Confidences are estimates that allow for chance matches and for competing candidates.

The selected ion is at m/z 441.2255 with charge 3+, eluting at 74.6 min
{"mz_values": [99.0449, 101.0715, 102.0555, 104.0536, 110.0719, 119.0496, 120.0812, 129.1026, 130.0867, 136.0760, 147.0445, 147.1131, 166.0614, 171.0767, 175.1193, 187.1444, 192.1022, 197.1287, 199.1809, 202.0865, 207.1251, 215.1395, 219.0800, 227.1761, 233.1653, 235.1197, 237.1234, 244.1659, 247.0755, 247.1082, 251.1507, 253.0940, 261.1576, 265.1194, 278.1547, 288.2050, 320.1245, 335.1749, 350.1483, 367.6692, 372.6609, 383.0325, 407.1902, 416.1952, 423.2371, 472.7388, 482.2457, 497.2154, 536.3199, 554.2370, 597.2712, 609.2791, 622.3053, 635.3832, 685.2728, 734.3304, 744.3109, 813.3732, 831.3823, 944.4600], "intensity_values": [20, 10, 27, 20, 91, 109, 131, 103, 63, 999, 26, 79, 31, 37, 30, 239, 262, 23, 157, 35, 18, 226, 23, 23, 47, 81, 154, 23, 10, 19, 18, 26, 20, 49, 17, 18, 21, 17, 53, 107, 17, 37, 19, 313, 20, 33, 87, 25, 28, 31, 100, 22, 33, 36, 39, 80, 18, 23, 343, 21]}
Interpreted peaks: 147.11 y1, 278.15 y2, 335.17 y3, 482.25 y4, 597.27 y5, 734.33 y6, 367.67 y6 2+, 831.38 y7, 416.20 y7 2+, 944.46 y8, 472.74 y8 2+, 265.12 b2, 129.10 y1-H2O, 130.09 y1-NH3, 813.37 y7-H2O, 407.19 y7-H2O 2+, 247.11 b2-H2O, 237.12 a2, 187.14 internal TL-CO, 197.13 internal TL-H2O, 199.18 internal LI-CO, 207.13 internal PH-CO, 215.14 internal TL, 227.18 internal LI, 235.12 internal PH, 253.09 internal HD, 320.12 internal DFG, 350.15 internal PHD, 497.22 internal PHDF, 554.24 internal PHDFG, 685.27 internal PHDFGM, 104.05 immonium M, 110.07 immonium H, 120.08 immonium F, 136.08 immonium Y
Best match: YTLIPHDFGMK, firm, 99%
PTMs: none
Molecular formula: C62H92N14O16S
Calculated mass: 1320.6536 Da
Mass error: +0.8 ppm
Matched intensity: 80%
Backbone bonds with an ion: 9 of 10
Species: Homo sapiens
Order taken from the database: Y1-T2

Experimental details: Species of origin: Homo sapiens. Recorded for this sample: treatment: SP1 motif DNA; method: label-free. Tandem mass spectra were obtained by HCD.